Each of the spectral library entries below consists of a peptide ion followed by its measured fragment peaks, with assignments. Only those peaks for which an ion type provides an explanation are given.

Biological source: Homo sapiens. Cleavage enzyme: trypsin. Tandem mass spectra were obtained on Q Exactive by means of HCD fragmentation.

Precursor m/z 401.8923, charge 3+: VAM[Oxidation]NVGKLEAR
* 143.119; 22 a2
* 158.094; 13 y1-NH3
* 171.114; 12 b2
* 175.120; 100 y1
* 246.158; 22 y2
* 254.152; 15 b3-CH4SO
* 375.199; 11 y3
* 488.284; 18 y4
* 673.406; 41 y6
* 772.471; 6 y7
* 886.515; 13 y8
Match confidence: confident

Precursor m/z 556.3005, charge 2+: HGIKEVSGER
* 167.094; 16 a2
* 175.120; 49 y1
* 195.089; 100 b2
* 258.146; 6 int(KE)
* 290.164; 38 b3-H2O
* 308.174; 39 b3
* 402.718; 9 y7^2
* 448.216; 20 y4
* 487.770; 8 y9^2
* 547.288; 69 y5
* 658.319; 6 y6-H2O
* 676.331; 49 y6
* 804.425; 84 y7
* 917.507; 41 y8
* 974.533; 75 y9
Match confidence: confident